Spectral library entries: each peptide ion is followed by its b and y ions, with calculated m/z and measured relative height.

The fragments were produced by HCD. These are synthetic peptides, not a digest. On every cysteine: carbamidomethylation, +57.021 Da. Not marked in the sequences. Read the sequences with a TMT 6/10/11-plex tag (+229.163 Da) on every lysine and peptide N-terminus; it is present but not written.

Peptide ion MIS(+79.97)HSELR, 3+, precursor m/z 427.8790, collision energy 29
> 175.1190   19 "y(1)"
> 252.6425   1 "y(4)++"
> 288.2030   34 "y(2)"
> 321.1719   9 "y(5)++"
> 361.2107   24 "b(1)"
> 417.2456   22 "y(3)"
> 474.2948   12 "b(2)"
> 504.2776   100 "y(4)"
> 641.3365   3 "y(5)"

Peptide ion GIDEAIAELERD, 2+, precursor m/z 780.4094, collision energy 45
> 134.0448   4 "y(1)"
> 287.1917   52 "b(1)"
> 290.1459   35 "y(2)"
> 400.2757   20 "b(2)"
> 419.1885   7 "y(3)"
> 515.3027   79 "b(3)"
> 532.2725   23 "y(4)"
> 644.3453   71 "b(4)"
> 715.3824   100 "b(5)"
> 732.3522   7 "y(6)"
> 828.4664   26 "b(6)"
> 899.5035   19 "b(7)"
> 916.4734   9 "y(8)"
> 1028.5461   12 "b(8)"
> 1045.5160   12 "y(9)"

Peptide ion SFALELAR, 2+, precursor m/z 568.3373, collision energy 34
> 175.1190   100 "y(1)"
> 246.1561   7 "y(2)"
> 317.2022   24 "b(1)"
> 359.2401   52 "y(3)"
> 464.2707   12 "b(2)"
> 488.2827   5 "y(4)"
> 535.3077   38 "b(3)"
> 601.3668   7 "y(5)"
> 648.3918   39 "b(4)"
> 672.4039   11 "y(6)"
> 777.4344   93 "b(5)"
> 819.4723   17 "y(7)"
> 890.5185   27 "b(6)"
> 961.5556   16 "b(7)"

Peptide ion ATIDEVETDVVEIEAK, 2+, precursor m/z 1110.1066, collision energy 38
> 301.2073   27 "b(1)"
> 376.2757   100 "y(1)"
> 402.2550   40 "b(2)"
> 447.3128   52 "y(2)"
> 515.3391   17 "b(3)"
> 576.3555   35 "y(3)"
> 630.3660   72 "b(4)"
> 689.4395   26 "y(4)"
> 759.4086   47 "b(5)"
> 858.4770   29 "b(6)"
> 917.5505   15 "y(6)"
> 987.5196   25 "b(7)"
> 1016.6190   20 "y(7)"
> 1088.5673   7 "b(8)"
> 1131.6459   9 "y(8)"
> 1203.5942   38 "b(9)"
> 1232.6936   12 "y(9)"
> 1302.6626   16 "b(10)"
> 1361.7361   10 "y(10)"
> 1401.7311   11 "b(11)"
> 1530.7737   6 "b(12)"

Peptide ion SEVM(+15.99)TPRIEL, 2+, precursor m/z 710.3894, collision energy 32
> 317.2022   43 "b(1)"
> 446.2448   86 "b(2)"
> 523.7787   43 "b(7)++"
> 545.3132   43 "b(3)"
> 580.3207   14 "b(8)++"
> 627.3824   100 "y(5)"
> 644.8420   86 "b(9)++"
> 692.3486   43 "b(4)"
> 728.4301   29 "y(6)"
> 793.3963   43 "b(5)"
> 974.5339   14 "y(8)"

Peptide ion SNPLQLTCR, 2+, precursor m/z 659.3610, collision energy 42
> 175.1190   50 "y(1)"
> 317.2022   38 "b(1)"
> 335.1496   12 "y(2)"
> 431.2452   100 "b(2)"
> 436.1973   11 "y(3)"
> 528.2979   13 "b(3)"
> 549.2814   10 "y(4)"
> 641.3820   31 "b(4)"
> 677.3399   9 "y(5)"
> 769.4406   28 "b(5)"
> 790.4240   4 "y(6)"
> 882.5247   5 "b(6)"
> 887.4767   24 "y(7)"
> 983.5723   2 "b(7)"
> 1001.5197   7 "y(8)"

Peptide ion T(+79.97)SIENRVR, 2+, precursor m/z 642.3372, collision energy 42
> 175.1190   100 "y(1)"
> 272.6693   14 "y(4)++"
> 274.1874   30 "y(2)"
> 411.1842   16 "b(1)"
> 430.2885   16 "y(3)"
> 437.2487   13 "y(7)++"
> 544.3314   36 "y(4)"
> 673.3740   8 "y(5)"
> 786.4581   5 "y(6)"
> 873.4901   23 "y(7)"

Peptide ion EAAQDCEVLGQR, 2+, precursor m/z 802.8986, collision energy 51
> 175.1190   66 "y(1)"
> 303.1775   5 "y(2)"
> 359.2128   100 "b(1)"
> 430.2499   79 "b(2)"
> 473.2831   24 "y(4)"
> 501.2870   69 "b(3)"
> 572.3515   10 "y(5)"
> 629.3456   26 "b(4)"
> 701.3940   2 "y(6)"
> 744.3726   53 "b(5)"
> 861.4247   9 "y(7)"
> 904.4032   10 "b(6)"
> 1033.4458   6 "b(7)"

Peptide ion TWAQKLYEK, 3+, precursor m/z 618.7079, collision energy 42
> 331.2179   74 "b(1)"
> 376.2757   100 "y(1)"
> 505.3183   48 "y(2)"
> 517.2972   41 "b(2)"
> 537.3290   34 "b(5)++"
> 569.8654   8 "y(5)++"
> 588.3343   36 "b(3)"
> 593.8711   19 "b(6)++"
> 633.8947   13 "y(6)++"
> 668.3817   64 "y(3)"
> 669.4133   34 "y(7)++"
> 675.4027   10 "b(7)++"
> 716.3929   28 "b(4)"
> 739.9240   9 "b(8)++"
> 762.4529   20 "y(8)++"
> 781.4657   41 "y(4)"

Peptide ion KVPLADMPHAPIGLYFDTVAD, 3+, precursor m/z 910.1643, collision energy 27
> 205.0819   17 "y(2)"
> 304.1503   11 "y(3)"
> 343.7519   11 "b(2)++"
> 448.8203   6 "b(4)++"
> 541.8524   44 "b(6)++"
> 607.3726   17 "b(7)++"
> 655.8990   6 "b(8)++"
> 724.4284   61 "b(9)++"
> 759.9470   100 "b(10)++"
> 865.0154   33 "b(12)++"
> 893.5261   11 "b(13)++"
> 950.0682   44 "b(14)++"
> 1031.5999   44 "b(15)++"
> 1082.6974   11 "b(6)"
> 1105.1340   28 "b(16)++"
> 1162.6475   28 "b(17)++"
> 1213.1714   28 "b(18)++"
> 1262.7056   6 "b(19)++"

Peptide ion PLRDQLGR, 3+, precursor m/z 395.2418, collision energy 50
> 175.1190   100 "y(1)"
> 232.1404   30 "y(2)"
> 298.7077   4 "b(3)++"
> 327.2230   6 "b(1)"
> 345.2245   11 "y(3)"
> 356.2212   11 "b(4)++"
> 440.3070   15 "b(2)"
> 473.2831   15 "y(4)"
> 588.3100   11 "y(5)"

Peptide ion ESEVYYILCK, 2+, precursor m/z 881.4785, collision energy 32
> 359.2128   58 "b(1)"
> 376.2757   53 "y(1)"
> 446.2448   19 "b(2)"
> 536.3064   85 "y(2)"
> 575.2874   96 "b(3)"
> 649.3904   92 "y(3)"
> 674.3558   93 "b(4)"
> 762.4745   54 "y(4)"
> 837.4192   97 "b(5)"
> 925.5378   64 "y(5)"
> 1000.4825   100 "b(6)"
> 1088.6012   69 "y(6)"
> 1113.5665   73 "b(7)"
> 1187.6696   33 "y(7)"
> 1226.6506   41 "b(8)"
> 1316.7122   10 "y(8)"
> 1386.6813   12 "b(9)"
> 1403.7443   36 "y(9)"

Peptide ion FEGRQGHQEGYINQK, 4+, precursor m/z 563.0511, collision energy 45
> 347.8524   5 "b(7)+++"
> 360.2055   8 "b(4)++"
> 366.2343   3 "y(4)++"
> 376.2757   100 "y(1)"
> 377.2386   14 "b(1)"
> 390.5386   13 "b(8)+++"
> 424.2348   6 "b(5)++"
> 433.5528   5 "b(9)+++"
> 452.5600   6 "b(10)+++"
> 452.7455   20 "b(6)++"
> 504.3343   33 "y(2)"
> 506.2812   23 "b(2)"
> 521.2750   76 "b(7)++"
> 563.3027   15 "b(3)"
> 585.3043   29 "b(8)++"
> 618.3773   45 "y(3)"
> 649.8256   37 "b(9)++"
> 678.3363   57 "b(10)++"
> 719.4038   5 "b(4)"
> 731.4613   5 "y(4)"
> 759.8680   8 "b(11)++"
> 904.4838   7 "b(6)"